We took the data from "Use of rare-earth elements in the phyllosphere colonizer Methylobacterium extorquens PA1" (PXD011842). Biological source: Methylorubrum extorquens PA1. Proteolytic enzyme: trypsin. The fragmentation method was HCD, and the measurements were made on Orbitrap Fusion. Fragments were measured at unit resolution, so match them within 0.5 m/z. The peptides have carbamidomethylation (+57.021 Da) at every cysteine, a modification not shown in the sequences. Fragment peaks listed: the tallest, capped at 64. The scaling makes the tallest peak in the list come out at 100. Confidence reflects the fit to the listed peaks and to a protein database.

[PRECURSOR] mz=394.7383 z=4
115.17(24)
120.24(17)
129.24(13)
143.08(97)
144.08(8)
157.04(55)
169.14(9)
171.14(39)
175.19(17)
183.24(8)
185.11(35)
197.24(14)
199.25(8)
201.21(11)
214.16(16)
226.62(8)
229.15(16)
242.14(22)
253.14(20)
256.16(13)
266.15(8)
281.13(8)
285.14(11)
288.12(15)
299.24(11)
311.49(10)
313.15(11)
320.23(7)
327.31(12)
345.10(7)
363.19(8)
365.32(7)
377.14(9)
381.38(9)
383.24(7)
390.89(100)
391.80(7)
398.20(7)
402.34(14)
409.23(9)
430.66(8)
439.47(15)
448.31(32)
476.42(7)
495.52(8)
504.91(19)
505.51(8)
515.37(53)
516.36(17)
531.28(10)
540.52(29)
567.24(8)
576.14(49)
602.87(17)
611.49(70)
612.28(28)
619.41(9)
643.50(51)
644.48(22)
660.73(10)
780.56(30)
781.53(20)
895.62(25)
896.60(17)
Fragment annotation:
y1: 175.19
y2: 288.12
y3: 402.34
y4: 515.37
y5: 643.50
y6: 780.56
y7: 895.62
y7^2: 448.31
y8^2: 504.91
y9^2: 540.52
y10^2: 576.14
y11^2: 611.49
b2: 185.11
b3: 256.16
b13^3: 430.66
a4: 327.31
b11^2 or y9-18^2: 531.28
y4 iso1: 516.36
y5 iso1: 644.48
y6 iso1: 781.53
y7 iso1: 896.60
Peptide call: LAAVAAAIDHKLNIR [very high, 99%]
Modified residues: none
Chemical formula: C70H122N22O19
Precursor mass error: -1.0 ppm
Bonds covered: 13 of 14
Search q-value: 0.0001
Neutral mass: 1574.924 Da